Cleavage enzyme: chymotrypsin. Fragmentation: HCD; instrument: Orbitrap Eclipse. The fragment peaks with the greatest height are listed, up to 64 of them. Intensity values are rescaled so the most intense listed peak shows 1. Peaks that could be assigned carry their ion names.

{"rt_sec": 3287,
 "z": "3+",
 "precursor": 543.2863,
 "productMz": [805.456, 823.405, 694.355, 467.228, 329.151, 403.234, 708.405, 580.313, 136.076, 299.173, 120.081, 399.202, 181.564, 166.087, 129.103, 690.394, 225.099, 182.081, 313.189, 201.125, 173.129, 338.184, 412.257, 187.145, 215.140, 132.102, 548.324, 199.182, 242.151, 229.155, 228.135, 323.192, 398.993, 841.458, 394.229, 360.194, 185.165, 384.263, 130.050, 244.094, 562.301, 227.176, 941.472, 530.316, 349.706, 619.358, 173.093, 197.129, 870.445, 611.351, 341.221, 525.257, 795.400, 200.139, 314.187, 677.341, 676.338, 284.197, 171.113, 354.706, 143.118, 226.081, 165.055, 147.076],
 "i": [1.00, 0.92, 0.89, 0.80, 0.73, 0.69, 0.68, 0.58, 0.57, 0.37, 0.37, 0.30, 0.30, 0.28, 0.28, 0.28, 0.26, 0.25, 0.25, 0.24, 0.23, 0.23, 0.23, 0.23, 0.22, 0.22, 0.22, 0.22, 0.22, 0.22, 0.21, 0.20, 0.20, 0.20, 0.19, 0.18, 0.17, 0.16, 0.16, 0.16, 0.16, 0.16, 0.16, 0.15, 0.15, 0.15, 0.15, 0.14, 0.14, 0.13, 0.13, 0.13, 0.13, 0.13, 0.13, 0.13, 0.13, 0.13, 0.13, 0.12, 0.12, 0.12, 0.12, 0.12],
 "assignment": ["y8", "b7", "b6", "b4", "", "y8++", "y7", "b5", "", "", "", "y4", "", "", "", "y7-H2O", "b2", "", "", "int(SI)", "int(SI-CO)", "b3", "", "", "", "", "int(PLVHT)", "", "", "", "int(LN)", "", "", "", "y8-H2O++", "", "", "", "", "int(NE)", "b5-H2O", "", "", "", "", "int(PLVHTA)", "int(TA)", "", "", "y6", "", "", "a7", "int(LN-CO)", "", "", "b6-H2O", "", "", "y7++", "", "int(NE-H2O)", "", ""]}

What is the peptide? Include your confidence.
HSIELNEPPLVHTAA, probability 99%

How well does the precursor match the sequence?
The expected m/z is 543.2861, making the error +0.3 ppm.

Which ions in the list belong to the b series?
b2, b3, b4, b5, b6 and b7.

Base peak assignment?
At m/z 805.456: y8, corresponding to the last 8 residues (PPLVHTAA), charge 1+.